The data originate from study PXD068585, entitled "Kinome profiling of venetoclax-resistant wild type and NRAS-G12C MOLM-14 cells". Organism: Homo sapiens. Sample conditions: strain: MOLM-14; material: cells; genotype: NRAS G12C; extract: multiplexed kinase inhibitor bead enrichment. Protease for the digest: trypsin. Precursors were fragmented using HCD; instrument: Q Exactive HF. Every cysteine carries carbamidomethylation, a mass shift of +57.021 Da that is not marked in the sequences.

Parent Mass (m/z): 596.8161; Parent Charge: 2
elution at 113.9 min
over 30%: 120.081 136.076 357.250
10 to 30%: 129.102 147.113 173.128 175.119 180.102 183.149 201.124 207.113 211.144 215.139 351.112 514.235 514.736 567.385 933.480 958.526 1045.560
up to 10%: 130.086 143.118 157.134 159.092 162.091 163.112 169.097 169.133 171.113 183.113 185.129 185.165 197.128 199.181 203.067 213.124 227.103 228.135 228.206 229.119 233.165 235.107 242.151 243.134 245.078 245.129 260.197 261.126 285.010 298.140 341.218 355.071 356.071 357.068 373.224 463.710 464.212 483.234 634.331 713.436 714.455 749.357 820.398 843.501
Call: FSDQ(+0.98)FPLPLK (0.99)
Elemental formula: C58H85N11O16; Precursor error: +0.1 ppm; Explained intensity: 41%; Backbone bonds with an ion: 8 of 9; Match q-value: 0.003; Protein: Transportin-1 (TNPO1, Q92973); Protein positions: 880-889
Annotated peaks: imm F at 120.081; y1-H2O at 129.102; y1-NH3 at 130.086; y1 at 147.113; a2 at 207.113; b2 at 235.107; y2 at 260.197; y3 at 357.250; y5 at 567.385; y6 at 714.455; y7 at 843.501; y8 at 958.526; y9 at 1045.560